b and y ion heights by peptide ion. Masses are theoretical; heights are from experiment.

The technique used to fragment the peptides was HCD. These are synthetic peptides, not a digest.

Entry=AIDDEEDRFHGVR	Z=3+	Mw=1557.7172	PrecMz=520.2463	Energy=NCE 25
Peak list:
185.128 | 0.06 b2
300.155 | 0.01 b3
386.222 | 0.02 y6++
443.736 | 0.02 y7++
508.257 | 0.02 y8++
572.778 | 0.05 y9++
630.292 | 0.11 y10++
687.805 | 1.00 y11++
744.347 | 0.04 y12++

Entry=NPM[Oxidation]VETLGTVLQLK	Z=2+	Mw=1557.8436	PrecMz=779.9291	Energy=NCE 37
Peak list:
147.113 | 0.60 y1
212.103 | 0.65 b2
260.197 | 0.73 y2
359.138 | 0.95 b3
388.255 | 0.58 y3
458.207 | 0.25 b4
501.340 | 0.95 y4
587.249 | 0.12 b5
600.408 | 0.28 y5
688.297 | 0.03 b6
701.456 | 0.20 y6
722.908 | 0.07 y13++
758.477 | 1.00 y7
801.381 | 0.07 b7
858.403 | 0.05 b8
959.450 | 0.08 b9
972.609 | 0.62 y9
1101.651 | 0.55 y10
1200.720 | 0.35 y11

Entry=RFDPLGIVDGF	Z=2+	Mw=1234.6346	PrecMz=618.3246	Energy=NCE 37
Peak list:
166.086 | 0.75 y1
223.108 | 0.39 y2
304.177 | 0.05 b2
338.135 | 0.09 y3
343.685 | 0.06 b6++
419.204 | 0.91 b3
437.203 | 0.03 y4
516.257 | 0.08 b4
629.341 | 0.12 b5
686.362 | 1.00 b6
799.446 | 0.64 b7
898.515 | 0.16 b8
1013.541 | 0.28 b9
1070.563 | 0.11 b10

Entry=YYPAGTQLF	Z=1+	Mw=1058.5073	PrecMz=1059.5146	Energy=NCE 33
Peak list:
166.086 | 0.10 y1
279.170 | 0.04 y2
327.134 | 0.19 b2
407.229 | 0.07 y3
424.187 | 0.07 b3
495.224 | 0.04 b4
508.277 | 0.03 y4
552.245 | 0.05 b5
653.293 | 0.06 b6
733.388 | 1.00 y7
781.352 | 0.05 b7
894.436 | 0.05 b8
896.451 | 0.07 y8

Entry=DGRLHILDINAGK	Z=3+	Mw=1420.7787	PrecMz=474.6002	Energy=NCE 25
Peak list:
147.113 | 0.10 y1
204.134 | 0.08 y2
275.171 | 0.06 y3
290.154 | 0.58 b5++
346.696 | 0.71 b6++
365.708 | 0.04 y7++
389.214 | 0.10 y4
403.238 | 0.31 b7++
422.250 | 0.10 y8++
442.241 | 0.04 b4
460.751 | 0.40 b8++
490.780 | 0.02 y9++
502.298 | 0.19 y5
517.293 | 0.08 b9++
574.315 | 0.21 b10++
579.300 | 1.00 b5
609.833 | 0.12 b11++
617.325 | 0.65 y6
638.344 | 0.08 b12++
692.384 | 0.13 b6
730.409 | 0.69 y7
843.493 | 0.10 y8
920.495 | 0.02 b8

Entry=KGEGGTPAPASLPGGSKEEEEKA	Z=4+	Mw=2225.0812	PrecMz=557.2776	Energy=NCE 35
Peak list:
186.124 | 0.01 b2
218.150 | 0.14 y2
265.632 | 0.02 b6++
314.158 | 0.10 b7++
315.166 | 0.02 b3
347.193 | 0.07 y3
349.677 | 0.02 b8++
387.519 | 0.10 y11+++
398.203 | 0.05 b9++
429.209 | 0.04 b5
431.711 | 0.01 y7++
433.722 | 0.01 b10++
476.235 | 0.03 y4
477.238 | 0.02 b11++
503.738 | 0.02 y9++
510.254 | 0.49 y15+++
530.257 | 1.00 b6
532.249 | 0.09 y10++
580.775 | 0.90 y11++
605.278 | 0.03 y5
637.317 | 0.07 y12++
680.833 | 0.12 y13++
698.347 | 0.54 b8
716.352 | 0.13 y14++
734.320 | 0.03 y6
764.878 | 0.25 y15++
800.397 | 0.01 y16++
862.415 | 0.01 y7
866.437 | 0.01 b10
949.447 | 0.01 y8
953.469 | 0.03 b11
1006.469 | 0.02 y9
1063.490 | 0.04 y10
1160.543 | 0.24 y11

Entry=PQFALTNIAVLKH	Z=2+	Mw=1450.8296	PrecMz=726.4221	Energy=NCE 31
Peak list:
156.077 | 1.00 y1
226.119 | 0.62 b2
284.172 | 0.11 y2
373.187 | 0.19 b3
397.256 | 0.09 y3
444.224 | 0.22 b4
496.324 | 0.05 y4
557.308 | 0.07 b5
567.361 | 0.09 y5
658.356 | 0.04 b6
772.399 | 0.07 b7
794.488 | 0.05 y7
885.483 | 0.05 b8
895.536 | 0.13 y8
956.520 | 0.08 b9
1008.620 | 0.09 y9
1079.657 | 0.13 y10
1226.726 | 0.26 y11

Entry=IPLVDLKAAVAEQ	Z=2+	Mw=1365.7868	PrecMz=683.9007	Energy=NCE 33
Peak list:
147.076 | 1.00 y1
211.144 | 0.95 b2
276.119 | 0.14 y2
324.228 | 0.22 b3
347.156 | 0.17 y3
423.297 | 0.09 b4
538.324 | 0.27 b5
588.299 | 0.05 y6
610.866 | 0.05 b12++
627.359 | 0.31 y12++
651.408 | 0.15 b6
716.394 | 0.15 y7
779.503 | 0.05 b7
829.478 | 0.16 y8
850.540 | 0.11 b8
921.577 | 0.16 b9
944.505 | 0.28 y9
1020.645 | 0.15 b10
1043.573 | 0.34 y10
1091.682 | 0.11 b11
1156.657 | 0.16 y11
1253.710 | 0.07 y12

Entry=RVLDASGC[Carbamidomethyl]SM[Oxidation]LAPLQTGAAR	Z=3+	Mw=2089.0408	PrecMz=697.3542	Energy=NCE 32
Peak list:
175.119 | 0.03 y1
358.706 | 0.01 y7++
374.215 | 0.04 y4
407.233 | 0.09 y8++
442.751 | 0.02 y9++
475.262 | 0.06 y5
484.288 | 0.05 b4
547.242 | 0.05 b10++
555.325 | 0.04 b5
603.321 | 0.09 y6
603.784 | 0.02 b11++
642.357 | 0.04 b6
699.378 | 0.06 b7
716.405 | 0.05 y7
813.458 | 1.00 y8
859.409 | 0.11 b8
884.495 | 0.17 y9
946.441 | 0.07 b9
997.579 | 0.07 y10
1093.476 | 0.16 b10
1206.561 | 0.02 b11
1277.598 | 0.06 b12

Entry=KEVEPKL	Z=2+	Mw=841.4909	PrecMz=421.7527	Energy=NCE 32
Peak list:
132.102 | 0.18 y1
258.145 | 0.14 b2
260.197 | 0.25 y2
356.205 | 0.02 b6++
357.213 | 0.11 b3
357.250 | 1.00 y3
486.256 | 0.39 b4
583.309 | 0.16 b5
585.361 | 0.11 y5
711.404 | 0.07 b6
714.403 | 0.23 y6